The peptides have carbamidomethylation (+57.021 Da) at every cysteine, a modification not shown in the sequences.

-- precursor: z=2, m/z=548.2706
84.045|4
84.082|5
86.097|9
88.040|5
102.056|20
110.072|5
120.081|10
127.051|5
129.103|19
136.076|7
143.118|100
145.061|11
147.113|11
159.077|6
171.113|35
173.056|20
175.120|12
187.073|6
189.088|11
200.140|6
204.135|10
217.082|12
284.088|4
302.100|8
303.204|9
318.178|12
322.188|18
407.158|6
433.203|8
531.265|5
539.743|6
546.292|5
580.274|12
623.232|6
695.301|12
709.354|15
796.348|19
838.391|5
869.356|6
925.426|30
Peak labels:
147.113	y1 +K
204.135	y2 +G
303.204	y3 +V
546.292	y5 +NE
709.354	y6 +Y
838.391	y7 +E
925.426	y8 +S
171.113	b2 +AV
129.103	y1-H2O
143.118	a2
189.088	int(SE-CO)
217.082	int(SE)
407.158	int(EYN)
84.045	E-H2O immonium
84.082	K-NH3 immonium
102.056	E immonium
136.076	Y immonium
Sequence: AVSEYNEVGK, 99%
Mods: none; Chemical formula: C47H74N12O18; Explained intensity: 59%; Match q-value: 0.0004

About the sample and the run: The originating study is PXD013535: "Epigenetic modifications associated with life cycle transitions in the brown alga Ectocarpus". The sample was sourced from Ectocarpus siliculosus. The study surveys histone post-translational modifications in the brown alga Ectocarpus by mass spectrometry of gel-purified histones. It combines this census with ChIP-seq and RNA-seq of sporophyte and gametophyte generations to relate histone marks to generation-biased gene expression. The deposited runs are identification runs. Conditions of this sample: strain: Ec32; material: histones from isolated nuclei; extract: acid-extracted histones, SDS-PAGE gel band, protease digest. Digestion of the proteins employed trypsin. The instrument in this experiment was Q Exactive HF-X; ions were fragmented by HCD.